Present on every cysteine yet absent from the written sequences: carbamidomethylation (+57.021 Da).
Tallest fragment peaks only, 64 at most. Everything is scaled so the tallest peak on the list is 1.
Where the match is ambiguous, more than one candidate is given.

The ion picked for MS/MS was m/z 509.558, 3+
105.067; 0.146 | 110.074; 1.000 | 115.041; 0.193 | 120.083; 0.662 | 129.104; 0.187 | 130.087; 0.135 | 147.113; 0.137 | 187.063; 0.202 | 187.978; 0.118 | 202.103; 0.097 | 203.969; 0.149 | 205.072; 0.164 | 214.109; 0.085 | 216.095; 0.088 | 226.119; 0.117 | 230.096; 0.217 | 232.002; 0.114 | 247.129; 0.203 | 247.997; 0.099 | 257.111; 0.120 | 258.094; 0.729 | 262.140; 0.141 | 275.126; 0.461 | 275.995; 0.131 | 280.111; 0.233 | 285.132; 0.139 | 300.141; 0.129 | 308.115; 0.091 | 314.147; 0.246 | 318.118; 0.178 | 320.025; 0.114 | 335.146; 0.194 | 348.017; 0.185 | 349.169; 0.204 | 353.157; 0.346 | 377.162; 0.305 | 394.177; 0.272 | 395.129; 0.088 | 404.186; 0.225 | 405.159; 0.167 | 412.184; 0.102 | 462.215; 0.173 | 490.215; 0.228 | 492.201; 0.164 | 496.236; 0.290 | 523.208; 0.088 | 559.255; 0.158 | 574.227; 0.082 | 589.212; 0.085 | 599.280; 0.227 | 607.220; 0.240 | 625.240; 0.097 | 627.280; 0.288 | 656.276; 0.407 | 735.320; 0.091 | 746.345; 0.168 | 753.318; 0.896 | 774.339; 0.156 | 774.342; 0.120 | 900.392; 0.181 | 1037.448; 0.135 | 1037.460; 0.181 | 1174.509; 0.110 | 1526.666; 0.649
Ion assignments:
  110.07 immonium H
  120.08 immonium F
  129.10 y1-H2O
  130.09 y1-NH3
  147.11 y1
  216.10 b2
  247.13 internal HH-CO
  262.14 y2
  275.13 internal HH
  314.15 b5^2+
  335.15 b3-H2O
  349.17 y3
  353.16 b3
  377.16 y6^2+
  405.16 internal FPC
  412.18 internal HHH
  490.22 b4
  496.24 y4
  559.26 internal HHHF
  599.28 a5
  607.22 internal PCFSD
  627.28 b5
  656.28 y5
  735.32 y6-H2O
  746.35 a6
  753.32 y6
  774.34 b6
  900.39 y7
  1037.45 y8
  1174.51 y9
  1526.67 precursor
First choice: SQHHHFPCFSDK
Certainty: secure
Modifications: only the fixed ones
Formula: C67H91N21O19S
Monoisotopic mass: 1525.6521 Da
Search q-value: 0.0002
Precursor neutral mass: 1525.652 Da

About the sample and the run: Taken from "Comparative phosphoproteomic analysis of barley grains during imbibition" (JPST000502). Experimental condition: organism: Hordeum vulgare; strain: Golden Promise; material: embryo; extract: phosphopeptide enrichment (HAMMOC, titania). Digested with trypsin. Spectrometer: TripleTOF 5600.